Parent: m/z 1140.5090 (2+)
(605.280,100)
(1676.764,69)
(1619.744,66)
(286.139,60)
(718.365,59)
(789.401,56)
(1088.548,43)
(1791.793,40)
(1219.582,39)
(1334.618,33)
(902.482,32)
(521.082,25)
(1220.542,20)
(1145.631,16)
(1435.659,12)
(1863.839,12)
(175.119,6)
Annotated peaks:
175.119,y1+
605.280,y5+
718.365,y6+
789.401,y7+
902.482,y8+
1088.548,y10+
1219.582,y11+
1334.618,y12+
1435.659,y13+
1619.744,y15+
1676.764,y16+
1791.793,y17+
286.139,b3+
Ranked matches:
1. GDIMADGPSTDMGELALGQNMR as its M+1 isotope [probable]
Chemical formula: C91H151N27O35S3
Intensity explained: 89%
Backbone bonds with an ion: 13 of 21

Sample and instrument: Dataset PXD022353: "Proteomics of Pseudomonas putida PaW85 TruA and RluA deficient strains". Sample: Pseudomonas putida KT2440. The sample: strain: PaW85 (KT2440 isogenic); material: whole cells; genotype: truA deletion; medium: M9 glucose + casamino acids; time: mid-log phase. Digestion was done with trypsin. Analysis was carried out on LTQ Orbitrap XL.